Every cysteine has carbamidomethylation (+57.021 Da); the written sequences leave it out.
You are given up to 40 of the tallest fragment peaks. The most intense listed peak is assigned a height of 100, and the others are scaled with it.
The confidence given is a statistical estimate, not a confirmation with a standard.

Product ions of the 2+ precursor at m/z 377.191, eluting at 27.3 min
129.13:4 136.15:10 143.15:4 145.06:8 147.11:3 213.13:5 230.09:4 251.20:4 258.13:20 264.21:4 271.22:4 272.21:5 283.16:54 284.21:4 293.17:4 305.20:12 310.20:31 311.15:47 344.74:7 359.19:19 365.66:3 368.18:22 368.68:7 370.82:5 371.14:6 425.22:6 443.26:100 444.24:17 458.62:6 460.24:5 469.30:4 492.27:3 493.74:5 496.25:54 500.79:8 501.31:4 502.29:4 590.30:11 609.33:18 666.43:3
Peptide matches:
  SGIADYK [99%]
Modifications: none
Intensity explained: 50%
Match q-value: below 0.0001
Order not shown by the fragments: none
Peak annotations:
ion	m/z
y1-H2O+	129.13
immonium Y	136.15
b2+	145.06
y1+	147.11
a3+	230.09
b3+	258.13
y2-NH3+	293.17
y5++	305.20
y2+	310.20
b4-H2O+	311.15
precursor-H2O++	368.18
y3+	425.22
b5+	444.24
y4+	496.25
b6-NH3+	590.30
y5+	609.33
y6+	666.43

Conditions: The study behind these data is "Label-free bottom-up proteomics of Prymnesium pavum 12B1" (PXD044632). Derived from Prymnesium parvum. Sample conditions: strain: 12B1; material: lyophilized cell pellet; extract: tryptic peptides (urea/SDS lysate). Proteins were proteolysed with trypsin. Spectra were recorded on Orbitrap Fusion using CID fragmentation. Fragments were measured at unit resolution, so match them within 0.5 m/z.